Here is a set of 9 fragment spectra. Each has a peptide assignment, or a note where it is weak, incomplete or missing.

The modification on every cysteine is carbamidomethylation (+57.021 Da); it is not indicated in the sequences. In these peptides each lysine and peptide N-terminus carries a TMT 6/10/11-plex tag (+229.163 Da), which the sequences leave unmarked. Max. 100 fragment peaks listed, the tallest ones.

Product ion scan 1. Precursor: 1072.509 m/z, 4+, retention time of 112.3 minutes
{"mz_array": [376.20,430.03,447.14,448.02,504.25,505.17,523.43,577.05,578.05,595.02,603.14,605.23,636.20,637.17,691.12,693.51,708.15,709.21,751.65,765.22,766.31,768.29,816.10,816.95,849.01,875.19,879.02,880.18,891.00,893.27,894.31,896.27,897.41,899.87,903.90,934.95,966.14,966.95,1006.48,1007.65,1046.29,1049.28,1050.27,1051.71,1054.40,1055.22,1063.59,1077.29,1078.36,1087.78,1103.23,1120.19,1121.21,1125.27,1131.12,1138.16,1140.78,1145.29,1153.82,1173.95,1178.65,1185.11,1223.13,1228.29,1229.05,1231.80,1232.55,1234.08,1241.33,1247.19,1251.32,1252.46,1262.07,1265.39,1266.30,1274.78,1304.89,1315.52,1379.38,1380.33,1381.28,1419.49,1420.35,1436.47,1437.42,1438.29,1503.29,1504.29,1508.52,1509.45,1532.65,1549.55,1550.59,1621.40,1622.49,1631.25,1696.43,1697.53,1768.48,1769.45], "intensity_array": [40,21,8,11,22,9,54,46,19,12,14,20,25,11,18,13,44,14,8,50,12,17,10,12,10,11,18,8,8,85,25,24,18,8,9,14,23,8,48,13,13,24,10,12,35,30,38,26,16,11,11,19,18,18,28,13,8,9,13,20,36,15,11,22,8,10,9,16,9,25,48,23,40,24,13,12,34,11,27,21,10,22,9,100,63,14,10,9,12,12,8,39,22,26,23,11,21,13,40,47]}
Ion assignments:
y1	376.20
y3	504.25
y4	605.23
y5	768.29
y19^2	1125.27
y20^2	1153.82
b3	603.14
b18^2	1077.29
b21^2	1241.33
b24^2	1436.47
y2 or a2	447.14
y3 13C	505.17
Match: NMQPTESADSLVEYGEGDQSIFNEDGSFIGAYTGAK as its M+1 isotope
Match confidence: moderate, 80%
Alternative assignments: N[Deamidated]MQPTESADSLVEYGEGDQSIFNEDGSFIGAYTGAK - very low, 5%
Either deamidation, or the instrument picked a heavier isotope.
Organism: Mus musculus

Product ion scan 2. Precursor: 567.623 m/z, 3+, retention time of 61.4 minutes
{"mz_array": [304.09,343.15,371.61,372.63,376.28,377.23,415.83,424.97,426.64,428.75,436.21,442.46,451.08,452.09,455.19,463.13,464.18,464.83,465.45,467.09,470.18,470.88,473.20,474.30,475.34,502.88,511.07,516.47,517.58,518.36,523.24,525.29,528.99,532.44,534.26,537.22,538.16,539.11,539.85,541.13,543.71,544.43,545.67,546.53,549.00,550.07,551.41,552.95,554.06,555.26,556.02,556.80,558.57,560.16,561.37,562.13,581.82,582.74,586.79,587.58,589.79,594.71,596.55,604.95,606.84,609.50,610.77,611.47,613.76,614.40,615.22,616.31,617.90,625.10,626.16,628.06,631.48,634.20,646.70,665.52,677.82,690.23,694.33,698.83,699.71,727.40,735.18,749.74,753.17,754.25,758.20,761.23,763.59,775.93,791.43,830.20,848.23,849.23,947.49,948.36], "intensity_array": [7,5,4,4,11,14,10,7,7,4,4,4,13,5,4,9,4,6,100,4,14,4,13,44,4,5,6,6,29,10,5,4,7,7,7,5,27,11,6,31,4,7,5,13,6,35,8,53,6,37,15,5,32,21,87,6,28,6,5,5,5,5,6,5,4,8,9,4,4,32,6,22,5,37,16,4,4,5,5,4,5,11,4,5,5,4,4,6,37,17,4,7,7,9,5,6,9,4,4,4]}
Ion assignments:
y2	304.09
y3	451.08
y4	538.16
y5	625.10
y6	753.17
y8^2	470.18
b4	690.23
b5	761.23
b6	848.23
b7	947.49
b9^2	581.82
b6-H2O^2	415.83
b7-H2O^2	465.45
b10-H2O^2	616.31
y6^2 or b1	377.23
b7^2 or b2	474.30
y3 13C	452.09
y4 13C	539.11
y5 13C	626.16
y6 13C	754.25
b6 13C	849.23
Match: FPDTASVQSSFER as its M+1 isotope
Match confidence: very high, 99%
Explained intensity: 36%
Organism: Mus musculus

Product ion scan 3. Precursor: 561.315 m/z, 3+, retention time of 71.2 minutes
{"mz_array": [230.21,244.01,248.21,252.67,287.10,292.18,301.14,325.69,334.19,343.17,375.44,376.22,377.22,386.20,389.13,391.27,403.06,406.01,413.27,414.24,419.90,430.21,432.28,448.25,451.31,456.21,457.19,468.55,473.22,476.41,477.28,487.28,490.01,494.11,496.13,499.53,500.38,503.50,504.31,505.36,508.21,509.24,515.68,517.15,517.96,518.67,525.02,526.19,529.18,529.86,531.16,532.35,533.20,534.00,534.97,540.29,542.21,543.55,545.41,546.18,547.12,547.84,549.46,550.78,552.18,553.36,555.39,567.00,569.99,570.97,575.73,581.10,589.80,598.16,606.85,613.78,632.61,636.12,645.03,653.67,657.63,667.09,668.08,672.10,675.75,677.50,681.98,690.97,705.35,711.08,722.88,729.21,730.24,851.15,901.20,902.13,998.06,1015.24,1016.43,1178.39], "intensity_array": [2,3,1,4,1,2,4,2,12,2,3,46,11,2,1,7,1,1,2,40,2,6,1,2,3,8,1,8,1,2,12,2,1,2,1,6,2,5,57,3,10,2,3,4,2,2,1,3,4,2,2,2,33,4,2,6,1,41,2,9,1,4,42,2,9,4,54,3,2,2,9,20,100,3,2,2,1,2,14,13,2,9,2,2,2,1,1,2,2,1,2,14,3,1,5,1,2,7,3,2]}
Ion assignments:
y1	376.22
y2	504.31
y2^2	252.67
y3	667.09
y3^2	334.19
y4^2	391.27
y6^2	477.28
y8^2	613.78
b2	456.21
b3	543.55
b4	729.21
b6^2	451.31
b7^2	508.21
b8	1178.39
b8^2	589.80
b9^2	653.67
y2-NH3	487.28
b9-H2O^2	645.03
b8-H2O^2 or b8-NH3^2	581.10
precursor-H2O^3	555.39
y1 13C	377.22
b2 13C	457.19
y2 13C	505.36
y3 13C	668.08
b4 13C	730.24
Match: LISWN[Deamidated]GNYQK
Match confidence: high, 95%
Explained intensity: 59%
Organism: Mus musculus

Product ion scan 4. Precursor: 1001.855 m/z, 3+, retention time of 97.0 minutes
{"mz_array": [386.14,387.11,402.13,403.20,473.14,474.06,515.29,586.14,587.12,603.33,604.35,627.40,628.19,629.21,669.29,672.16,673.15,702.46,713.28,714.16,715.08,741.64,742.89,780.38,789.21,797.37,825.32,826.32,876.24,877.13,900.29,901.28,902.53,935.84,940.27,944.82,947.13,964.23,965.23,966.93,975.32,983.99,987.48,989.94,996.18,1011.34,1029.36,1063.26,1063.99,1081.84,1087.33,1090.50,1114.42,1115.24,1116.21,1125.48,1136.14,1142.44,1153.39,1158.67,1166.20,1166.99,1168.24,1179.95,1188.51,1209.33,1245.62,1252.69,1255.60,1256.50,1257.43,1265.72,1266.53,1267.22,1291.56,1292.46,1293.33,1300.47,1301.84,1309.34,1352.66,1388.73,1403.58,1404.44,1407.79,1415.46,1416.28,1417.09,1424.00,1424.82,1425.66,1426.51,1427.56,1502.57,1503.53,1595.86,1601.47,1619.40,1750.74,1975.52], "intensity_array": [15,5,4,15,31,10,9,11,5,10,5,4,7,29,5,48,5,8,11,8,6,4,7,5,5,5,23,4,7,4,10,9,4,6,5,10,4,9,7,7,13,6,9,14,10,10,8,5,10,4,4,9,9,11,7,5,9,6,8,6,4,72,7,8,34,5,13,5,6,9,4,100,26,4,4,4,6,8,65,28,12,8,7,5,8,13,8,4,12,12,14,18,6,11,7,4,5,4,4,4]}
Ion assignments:
y3	386.14
y4	473.14
y5	586.14
y8	964.23
y11	1292.46
y17^2	944.82
b3	603.33
b6	900.29
b8	1114.42
b11	1425.66
b11^2	713.28
b13	1595.86
b18^2	1063.99
b21^2	1265.72
b22^2	1309.34
y10-NH3	1188.51
b19-H2O^2	1136.14
y12 or b11-H2O	1407.79
y3 13C	387.11
y4 13C	474.06
y5 13C	587.12
b3 13C	604.35
y8 13C	965.23
Match: YPLPEAVDPDVGIN[Deamidated]SLQSYQLSPNR as its M+1 isotope
Match confidence: low, 45%
Alternative assignments: YPLPEAVDPDVGINSLQ[Deamidated]SYQLSPNR as its M+1 isotope - very low, 20%; YPLPEAVDPDVGINSLQSYQLSPNR as its M+2 isotope - very low, 20%
Either deamidation, or the instrument picked a heavier isotope.

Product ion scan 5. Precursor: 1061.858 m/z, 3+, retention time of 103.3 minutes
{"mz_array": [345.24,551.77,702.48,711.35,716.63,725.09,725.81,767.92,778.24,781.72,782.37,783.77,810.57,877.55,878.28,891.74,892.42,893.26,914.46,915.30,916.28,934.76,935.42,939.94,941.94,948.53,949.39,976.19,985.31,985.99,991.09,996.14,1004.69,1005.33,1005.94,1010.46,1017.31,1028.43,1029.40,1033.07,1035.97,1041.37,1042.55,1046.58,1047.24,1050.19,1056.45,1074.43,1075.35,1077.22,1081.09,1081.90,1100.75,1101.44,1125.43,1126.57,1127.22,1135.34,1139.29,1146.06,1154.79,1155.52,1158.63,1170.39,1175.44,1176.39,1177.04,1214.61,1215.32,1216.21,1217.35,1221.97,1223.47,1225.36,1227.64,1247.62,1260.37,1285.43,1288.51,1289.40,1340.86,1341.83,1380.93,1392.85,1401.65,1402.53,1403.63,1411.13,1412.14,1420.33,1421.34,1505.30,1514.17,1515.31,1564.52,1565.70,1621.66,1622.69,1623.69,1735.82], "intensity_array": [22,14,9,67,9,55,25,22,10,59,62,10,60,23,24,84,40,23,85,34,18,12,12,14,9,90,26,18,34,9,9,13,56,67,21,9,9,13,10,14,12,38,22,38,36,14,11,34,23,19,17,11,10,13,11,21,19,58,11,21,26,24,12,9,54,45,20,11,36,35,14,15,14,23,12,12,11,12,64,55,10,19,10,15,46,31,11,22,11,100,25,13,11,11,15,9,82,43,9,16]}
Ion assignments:
y9	914.46
y10	1074.43
y11	1175.44
y12	1288.51
y13	1401.65
y15	1621.66
y18^2	985.31
b6	1101.44
b7	1215.32
b9^2	725.09
b10^2	781.72
b12^2	891.74
b13^2	948.53
b14^2	1005.33
b18^2	1227.64
b20^2	1340.86
b24^2	1505.30
y19-H2O^2	1033.07
b15-H2O^2	1046.58
b16^2 or y20^2	1135.34
b22-H2O^2 or y24-H2O^2	1411.13
y24^2 or b22^2	1420.33
y10 13C	1075.35
y11 13C	1176.39
b7 13C	1216.21
y12 13C	1289.40
y13 13C	1402.53
y15 13C	1622.69
Match: N[Deamidated]YEFMWNPHLGYILTCPSNLGTGLR
Match confidence: moderate, 65%
Alternative assignments: NYEFMWN[Deamidated]PHLGYILTCPSNLGTGLR - very low, 30%
The doubt is over which residue is modified.
Organism: Mus musculus

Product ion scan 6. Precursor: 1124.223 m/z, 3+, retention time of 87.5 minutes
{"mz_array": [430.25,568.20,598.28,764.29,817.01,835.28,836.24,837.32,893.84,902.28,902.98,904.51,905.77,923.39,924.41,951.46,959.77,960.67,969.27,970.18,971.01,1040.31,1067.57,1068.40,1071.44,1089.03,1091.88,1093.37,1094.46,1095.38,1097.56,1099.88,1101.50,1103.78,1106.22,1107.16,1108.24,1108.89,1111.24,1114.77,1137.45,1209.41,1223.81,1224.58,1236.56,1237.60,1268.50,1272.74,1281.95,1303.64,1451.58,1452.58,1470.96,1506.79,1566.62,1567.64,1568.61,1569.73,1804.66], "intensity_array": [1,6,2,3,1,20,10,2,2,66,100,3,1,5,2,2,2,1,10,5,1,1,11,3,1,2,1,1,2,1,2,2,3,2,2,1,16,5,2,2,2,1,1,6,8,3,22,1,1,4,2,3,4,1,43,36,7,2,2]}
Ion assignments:
y8	764.29
y9	835.28
y14	1236.56
y20^2	902.28
y27^2	1224.58
y32^2	1470.96
b7	923.39
b13	1451.58
b14	1566.62
b20^2	1067.57
b25^2	1268.50
b26^2	1303.64
y24-H2O^2	1101.50
y9 13C	836.24
b7 13C	924.41
y14 13C	1237.60
b14 13C	1567.64
Match: EAPAPLDVAGGEDDPRAGADAASGDAPPPALGGR as its M+1 isotope
Match confidence: high, 90%
Explained intensity: 55%
Organism: Mus musculus

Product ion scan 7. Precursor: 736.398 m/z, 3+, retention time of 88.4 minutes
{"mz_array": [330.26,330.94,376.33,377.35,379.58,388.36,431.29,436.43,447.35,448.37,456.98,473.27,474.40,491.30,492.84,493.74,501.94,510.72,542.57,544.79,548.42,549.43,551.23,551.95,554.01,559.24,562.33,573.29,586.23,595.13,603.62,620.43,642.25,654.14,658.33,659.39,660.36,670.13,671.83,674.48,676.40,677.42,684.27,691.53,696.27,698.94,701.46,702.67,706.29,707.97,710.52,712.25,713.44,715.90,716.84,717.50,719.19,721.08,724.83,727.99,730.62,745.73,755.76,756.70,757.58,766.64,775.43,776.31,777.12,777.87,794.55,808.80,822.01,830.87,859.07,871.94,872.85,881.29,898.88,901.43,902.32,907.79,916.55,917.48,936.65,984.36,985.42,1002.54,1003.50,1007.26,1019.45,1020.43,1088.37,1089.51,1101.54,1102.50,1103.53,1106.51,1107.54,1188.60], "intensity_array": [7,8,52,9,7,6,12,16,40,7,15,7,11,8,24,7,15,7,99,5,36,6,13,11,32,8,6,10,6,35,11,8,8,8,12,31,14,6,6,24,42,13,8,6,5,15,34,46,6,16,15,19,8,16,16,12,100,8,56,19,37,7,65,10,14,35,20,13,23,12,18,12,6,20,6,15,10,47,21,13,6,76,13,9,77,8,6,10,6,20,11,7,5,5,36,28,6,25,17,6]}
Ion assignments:
y1	376.33
y2	447.35
y3	548.42
y4	676.40
y5	775.43
y5^2	388.36
y7	1019.45
y8^2	554.01
y9^2	603.62
y10^2	654.14
y11^2	710.52
b4	701.46
b6	901.43
b7	1002.54
b8	1101.54
b9	1188.60
b9^2	595.13
b11^2	716.84
b12^2	766.64
b14^2	881.29
b15^2	916.55
y4-NH3	659.39
y8-H2O^2	544.79
b8-H2O^2	542.57
b11-H2O^2	707.97
b14-H2O^2	871.94
b12-H2O^2 or y5-H2O	757.58
precursor-H2O^3	730.62
y1 13C	377.35
y2 13C	448.37
y3 13C	549.43
y4-NH3 13C	660.36
y4 13C	677.42
y5 13C	776.31
b6 13C	902.32
b7 13C	1003.50
y7 13C	1020.43
b8 13C	1102.50
Match: DIQDSLTVSN[Deamidated]EVQTAK
Match confidence: high, 95%
Explained intensity: 45%
Organism: Mus musculus

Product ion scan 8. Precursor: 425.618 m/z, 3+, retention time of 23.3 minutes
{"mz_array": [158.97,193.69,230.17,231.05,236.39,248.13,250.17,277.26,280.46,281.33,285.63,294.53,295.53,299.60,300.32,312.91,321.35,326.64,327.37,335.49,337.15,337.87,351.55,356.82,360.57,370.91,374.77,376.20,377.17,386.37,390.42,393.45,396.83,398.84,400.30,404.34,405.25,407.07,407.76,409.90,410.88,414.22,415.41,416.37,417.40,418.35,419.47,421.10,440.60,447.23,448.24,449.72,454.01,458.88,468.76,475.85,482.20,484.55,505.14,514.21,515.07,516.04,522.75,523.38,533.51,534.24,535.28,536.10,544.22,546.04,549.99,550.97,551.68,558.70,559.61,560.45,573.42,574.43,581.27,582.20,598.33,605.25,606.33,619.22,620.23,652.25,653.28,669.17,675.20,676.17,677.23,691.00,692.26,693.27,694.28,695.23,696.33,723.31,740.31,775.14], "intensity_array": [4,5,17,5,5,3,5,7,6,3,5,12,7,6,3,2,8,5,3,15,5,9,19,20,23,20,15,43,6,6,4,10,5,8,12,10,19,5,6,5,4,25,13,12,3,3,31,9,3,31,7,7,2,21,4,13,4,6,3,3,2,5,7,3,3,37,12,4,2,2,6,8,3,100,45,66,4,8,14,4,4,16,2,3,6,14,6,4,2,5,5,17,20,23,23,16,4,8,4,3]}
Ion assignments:
y1	376.20
y2	447.23
y3	534.24
y4	605.25
b3	598.33
b4^2	335.49
b5^2	370.91
b6^2	414.22
b3-NH3	581.27
b6-H2O^2	405.25
precursor-H2O^3	419.47
y1 13C	377.17
y2 13C	448.24
y3 13C	535.28
b3-NH3 13C	582.20
y4 13C	606.33
Match: RLVAASAK as its M+1 isotope
Match confidence: very high, 99%
Explained intensity: 26%
Organism: Mus musculus

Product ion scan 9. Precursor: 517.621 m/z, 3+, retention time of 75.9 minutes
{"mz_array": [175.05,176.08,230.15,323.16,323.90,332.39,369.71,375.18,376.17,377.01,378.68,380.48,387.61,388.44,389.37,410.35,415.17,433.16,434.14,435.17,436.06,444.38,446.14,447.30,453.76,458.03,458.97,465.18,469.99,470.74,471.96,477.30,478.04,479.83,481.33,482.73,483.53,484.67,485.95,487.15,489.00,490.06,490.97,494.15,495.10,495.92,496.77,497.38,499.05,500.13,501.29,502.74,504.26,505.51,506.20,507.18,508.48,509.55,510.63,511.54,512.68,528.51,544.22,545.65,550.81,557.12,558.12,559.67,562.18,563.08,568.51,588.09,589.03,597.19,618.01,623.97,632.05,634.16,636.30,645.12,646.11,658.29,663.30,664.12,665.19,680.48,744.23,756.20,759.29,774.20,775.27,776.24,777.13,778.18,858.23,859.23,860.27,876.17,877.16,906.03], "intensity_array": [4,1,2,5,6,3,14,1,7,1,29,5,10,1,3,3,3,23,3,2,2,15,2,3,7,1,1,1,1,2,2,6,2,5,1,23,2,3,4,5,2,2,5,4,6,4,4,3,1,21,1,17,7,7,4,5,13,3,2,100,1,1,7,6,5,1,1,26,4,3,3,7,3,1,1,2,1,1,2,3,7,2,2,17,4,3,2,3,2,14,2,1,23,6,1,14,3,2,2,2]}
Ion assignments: none
Match: none found

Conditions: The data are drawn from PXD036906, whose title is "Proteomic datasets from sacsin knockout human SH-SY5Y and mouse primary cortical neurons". The biological source of the sample is Mus musculus. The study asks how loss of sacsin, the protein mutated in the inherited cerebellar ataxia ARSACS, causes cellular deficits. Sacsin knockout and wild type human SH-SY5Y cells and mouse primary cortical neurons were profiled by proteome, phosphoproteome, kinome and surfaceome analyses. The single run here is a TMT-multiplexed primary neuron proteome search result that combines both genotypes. Digestion protease: trypsin. Peptides were fragmented with CID. The fragment scans are low resolution (about ±0.5 m/z).